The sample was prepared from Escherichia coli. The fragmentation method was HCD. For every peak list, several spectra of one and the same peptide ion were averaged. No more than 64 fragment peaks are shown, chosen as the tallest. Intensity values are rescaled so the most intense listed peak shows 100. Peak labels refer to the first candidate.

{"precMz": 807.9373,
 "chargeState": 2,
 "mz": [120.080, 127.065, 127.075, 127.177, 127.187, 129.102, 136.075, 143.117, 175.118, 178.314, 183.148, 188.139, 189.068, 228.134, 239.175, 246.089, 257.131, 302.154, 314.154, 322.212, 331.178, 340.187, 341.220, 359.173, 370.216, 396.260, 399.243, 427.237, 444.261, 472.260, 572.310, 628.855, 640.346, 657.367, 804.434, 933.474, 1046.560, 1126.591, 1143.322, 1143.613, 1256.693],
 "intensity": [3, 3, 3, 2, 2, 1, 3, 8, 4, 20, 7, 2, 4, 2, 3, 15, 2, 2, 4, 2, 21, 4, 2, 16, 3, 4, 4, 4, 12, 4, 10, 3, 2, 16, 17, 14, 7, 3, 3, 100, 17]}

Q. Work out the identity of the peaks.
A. 175.118 y1 +R, 657.367 y6, 804.434 y7 +F, 933.474 y8 +E, 1046.560 y9 +L, 1143.613 y10 +P, 572.310 y10 2+, 1256.693 y11 +L, 628.855 y11 2+, 189.068 b2 +GM, 246.089 b3 +G, 359.173 b4 +I, 472.260 b5 +L, 640.346 y6-NH3, 1126.591 y10-NH3, 331.178 a4, 444.261 a5, 302.154 internal-MGI, 340.187 internal-PLE, 120.080 immonium F

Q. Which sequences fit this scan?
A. GMGILPLEFPQGVTR - very strong

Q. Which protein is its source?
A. Aconitate hydratase A (acnA, P25516), residues 808 to 822.

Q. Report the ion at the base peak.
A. Identity of m/z 1143.613: y10 - the last 10 residues (PLEFPQGVTR), charge 1+.

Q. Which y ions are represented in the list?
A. y1, y6, y7, y8, y9, y10 and y11.

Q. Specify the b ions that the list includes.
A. b2, b3, b4 and b5.